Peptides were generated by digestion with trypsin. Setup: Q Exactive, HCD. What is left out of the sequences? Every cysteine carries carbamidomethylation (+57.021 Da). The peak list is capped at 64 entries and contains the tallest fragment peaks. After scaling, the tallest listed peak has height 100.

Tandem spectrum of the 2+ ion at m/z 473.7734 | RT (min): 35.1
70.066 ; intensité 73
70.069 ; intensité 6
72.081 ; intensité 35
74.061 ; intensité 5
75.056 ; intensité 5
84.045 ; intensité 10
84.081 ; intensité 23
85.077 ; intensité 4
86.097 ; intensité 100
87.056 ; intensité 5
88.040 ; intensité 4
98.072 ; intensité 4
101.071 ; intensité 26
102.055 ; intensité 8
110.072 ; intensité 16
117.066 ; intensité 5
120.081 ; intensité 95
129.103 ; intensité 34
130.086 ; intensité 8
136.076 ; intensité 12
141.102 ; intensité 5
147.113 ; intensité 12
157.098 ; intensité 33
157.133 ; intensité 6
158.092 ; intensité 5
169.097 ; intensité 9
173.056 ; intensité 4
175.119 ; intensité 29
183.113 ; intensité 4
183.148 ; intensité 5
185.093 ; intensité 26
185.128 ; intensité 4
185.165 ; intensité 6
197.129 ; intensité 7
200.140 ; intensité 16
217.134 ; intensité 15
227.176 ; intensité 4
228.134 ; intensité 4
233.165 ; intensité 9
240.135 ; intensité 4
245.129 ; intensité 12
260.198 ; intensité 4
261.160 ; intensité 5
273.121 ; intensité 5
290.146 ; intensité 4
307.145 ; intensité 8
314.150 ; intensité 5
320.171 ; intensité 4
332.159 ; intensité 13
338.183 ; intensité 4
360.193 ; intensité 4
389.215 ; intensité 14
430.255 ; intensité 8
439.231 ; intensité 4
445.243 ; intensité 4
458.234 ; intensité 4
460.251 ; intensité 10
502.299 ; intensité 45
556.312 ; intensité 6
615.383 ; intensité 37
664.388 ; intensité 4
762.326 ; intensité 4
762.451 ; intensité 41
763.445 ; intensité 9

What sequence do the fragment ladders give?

The 2+ precursor at m/z 473.7734 corresponds to a neutral mass of 945.532 Da.

Start at 19.018 (water plus a proton) and follow the y series from the C-terminus:
y1 175.119: +156.101 = R
y2 290.146: +115.027 = D
y3 389.215: +99.069 = V
y4 502.299: +113.084 = L/I
y5 615.383: +113.084 = L/I
y6 762.451: +147.068 = F
Taking the last y ion from MH+ leaves 184.09 = possibly P + S (order not shown)

b fragments, read from the N-terminus, starting with one proton (1.007):
b2 185.093: +184.086 = possibly P + S (order not shown)
b3 332.159: +147.066 = F
b4 445.243: +113.084 = L/I

That gives <184.086>FLLVDR; these steps do not settle the rest. Read L as L or I.

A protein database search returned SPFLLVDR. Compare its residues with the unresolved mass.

184.086: SP, 184.085 by calculation
Whole peptide: calculated 945.528 Da, measured 945.532.

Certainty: 99%
Fragment annotation:
70.066,imm. P
72.081,imm. V
86.097,imm. L/I
88.040,imm. D
120.081,imm. F
157.098,a2
158.092,y1-NH3
175.119,y1
185.093,b2
217.134,int. PF-CO
227.176,int. LL
233.165,int. FL-CO
245.129,int. PF
261.160,int. FL
273.121,y2-NH3
290.146,y2
314.150,b3-H2O
332.159,b3
389.215,y3
430.255,y7++
445.243,b4
502.299,y4
615.383,y5
762.451,y6